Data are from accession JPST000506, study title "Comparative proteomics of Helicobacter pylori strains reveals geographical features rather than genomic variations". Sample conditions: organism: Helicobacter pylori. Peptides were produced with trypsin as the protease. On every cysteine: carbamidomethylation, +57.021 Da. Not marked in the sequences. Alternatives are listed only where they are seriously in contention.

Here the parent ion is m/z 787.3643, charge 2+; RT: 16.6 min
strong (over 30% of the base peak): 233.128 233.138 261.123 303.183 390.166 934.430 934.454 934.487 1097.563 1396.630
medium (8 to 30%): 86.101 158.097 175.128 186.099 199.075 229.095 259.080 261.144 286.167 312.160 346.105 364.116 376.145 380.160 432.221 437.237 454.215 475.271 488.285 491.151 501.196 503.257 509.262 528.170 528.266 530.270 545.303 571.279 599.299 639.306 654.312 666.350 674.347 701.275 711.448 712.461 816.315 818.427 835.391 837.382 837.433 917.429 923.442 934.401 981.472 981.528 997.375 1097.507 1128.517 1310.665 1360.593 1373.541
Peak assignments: y2 at 303.18 | y3 at 432.22 | y4 at 545.30 | y5 at 674.35 | y6 at 837.43 | y7 at 934.45 | y8 at 1097.51 | y1-NH3 at 158.10 | y4-NH3 at 528.27 | y7-NH3 at 917.43 | y11-CH4SO at 1396.63 | b3-H2O at 312.16 | internal SEM(+15.99)-H2O at 346.11 | internal SEM(+15.99) at 364.12 | internal PYE at 390.17 | internal PYEI at 503.26
Possible sequences: {"ISEM(+15.99)YPYEIEQR": "99%"}
Mods: oxidation on M4
Formula: C69H104N16O24S
Explained intensity: 36%
Backbone bonds with an ion: 7 of 11
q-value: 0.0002
From protein: Pantothenate synthetase (panC, A0AB37V0J3)
Residues: 92-103
Protein's organism: Helicobacter pylori
Observed mass: 1572.714 Da